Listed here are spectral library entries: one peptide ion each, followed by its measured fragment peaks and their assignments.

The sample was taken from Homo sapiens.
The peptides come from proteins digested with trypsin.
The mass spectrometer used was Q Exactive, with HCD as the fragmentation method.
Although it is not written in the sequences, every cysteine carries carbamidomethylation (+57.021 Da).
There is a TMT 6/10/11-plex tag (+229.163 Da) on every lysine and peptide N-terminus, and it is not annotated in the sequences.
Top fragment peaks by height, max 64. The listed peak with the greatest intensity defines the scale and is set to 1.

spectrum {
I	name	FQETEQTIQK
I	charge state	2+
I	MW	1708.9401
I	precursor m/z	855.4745
m/z (Th),INTENSITY,Ion
101.071,0.026,imm. Q
110.072,0.026,
120.081,0.047,imm. F
173.150,0.043,
175.119,0.051,
188.160,0.046,
213.930,0.034,
229.167,0.032,
230.170,1.000,whole tag
248.181,0.029,
258.108,0.025,internal QE
331.218,0.029,
349.245,0.126,a1+
376.275,0.487,y1+
377.240,0.203,b1+
487.313,0.034,y2-NH3+
504.337,0.291,y2+
505.291,0.166,b2+
551.360,0.025,
606.345,0.048,a3+
617.417,0.177,y3+
634.338,0.264,b3+
671.321,0.032,
718.464,0.159,y4+
726.185,0.037,
735.390,0.080,b4+
813.392,0.028,
822.391,0.137,
822.885,0.232,
833.458,0.049,
836.425,0.044,
846.508,0.099,y5+
846.960,0.216,prec-NH3++
864.433,0.212,b5+
958.552,0.028,y6-NH3+
964.495,0.040,a6+
973.462,0.038,
975.566,0.041,y6+
992.486,0.128,b6+
1049.507,0.079,
1052.539,0.042,
1075.534,0.042,b7-H2O+
1076.598,0.104,y7+
1077.620,0.032,
1093.535,0.223,b7+
1188.617,0.044,b8-H2O+
1205.650,0.095,y8+
1206.625,0.141,b8+
1316.691,0.049,b9-H2O+
1333.696,0.044,y9+
1334.687,0.049,b9+
1392.759,0.028,
1480.781,0.083,
1488.699,0.025,
1489.710,0.026,
1534.825,0.027,
1535.784,0.114,
1537.811,0.037,
1538.795,0.046,
1550.786,0.034,
1551.792,0.140,
1552.809,0.266,
1553.816,0.343,
1555.827,0.280,
}
Confidence: almost certain, 99%

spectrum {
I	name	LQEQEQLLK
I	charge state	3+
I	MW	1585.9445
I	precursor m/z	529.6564
m/z (Th),INTENSITY,Ion
101.071,0.219,imm. Q
102.055,0.267,imm. E
110.072,0.346,
120.081,0.088,
136.076,0.164,
159.092,0.023,
173.150,0.024,
175.119,0.076,
188.160,0.025,
197.128,0.026,
213.087,0.025,
227.102,0.056,
230.171,0.471,whole tag
240.098,0.158,internal QE-H2O
241.081,0.181,
248.181,0.031,
258.108,0.032,internal QE
259.107,0.053,
300.681,0.056,
315.259,0.089,a1+
329.238,0.031,
343.254,0.341,b1+
345.197,0.072,
352.113,0.028,
360.283,0.028,
375.271,0.029,
376.276,1.000,y1+
413.200,0.024,
429.231,0.024,
430.288,0.032,
433.298,0.083,
443.317,0.023,a2+
454.283,0.052,b2-NH3+
458.282,0.075,
471.248,0.022,
471.313,0.489,b2+
473.256,0.064,
475.346,0.031,
477.324,0.084,
488.353,0.026,
489.360,0.900,y2+
491.364,0.022,
531.339,0.022,
534.743,0.072,
572.363,0.102,a3+
583.329,0.022,b3-NH3+
586.339,0.066,
600.356,0.373,b3+
602.445,0.329,y3+
611.840,0.026,
617.378,0.110,
633.412,0.025,
691.415,0.061,
700.414,0.086,
713.468,0.087,
728.415,0.296,b4+
758.413,0.050,
788.429,0.023,
829.451,0.070,
857.457,0.183,b5+
874.490,0.022,
957.510,0.054,
968.488,0.022,b6-NH3+
985.516,0.119,b6+
}
Confidence: almost certain, 99%

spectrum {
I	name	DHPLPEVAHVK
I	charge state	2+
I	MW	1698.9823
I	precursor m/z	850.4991
m/z (Th),INTENSITY,Ion
110.071,0.192,imm. H
173.149,0.083,
176.160,0.077,
188.160,0.074,
227.103,0.037,internal PE
230.170,0.765,whole tag
235.118,0.075,internal HP
248.181,0.097,
273.212,0.184,
301.207,0.141,
326.171,0.068,internal PEV
330.191,0.087,
345.155,0.040,
345.197,1.000,b1+
372.243,0.108,
376.275,0.812,y1+
454.262,0.444,a2+
464.246,0.037,b2-H2O+
475.343,0.400,y2+
482.256,0.923,b2+
504.805,0.142,y7++
519.311,0.077,
534.268,0.085,internal PEVAH
579.306,0.224,b3+
612.402,0.406,y3+
621.362,0.037,
664.392,0.191,
669.393,0.087,y10-H2O++
678.904,0.037,
683.440,0.246,y4+
692.392,0.421,b4+
716.404,0.039,
744.399,0.129,
749.396,0.086,
771.930,0.077,
782.512,0.132,y5+
783.505,0.043,
818.419,0.096,
830.447,0.087,
840.926,0.444,
843.480,0.126,
852.472,0.079,
918.478,0.089,b6+
931.454,0.037,
932.445,0.079,
989.555,0.064,a7+
1008.605,0.783,y7+
1010.598,0.081,
1017.553,0.043,b7+
1088.593,0.155,b8+
1121.672,0.114,y8+
1218.746,0.509,y9+
1220.726,0.122,
1225.639,0.115,b9+
1305.587,0.067,
1324.695,0.037,
1355.791,0.127,y10+
1525.747,0.076,
1526.710,0.041,
1541.839,0.075,
1542.863,0.236,
1544.866,0.210,
1545.823,0.117,
1546.849,0.079,
}
Confidence: almost certain, 99%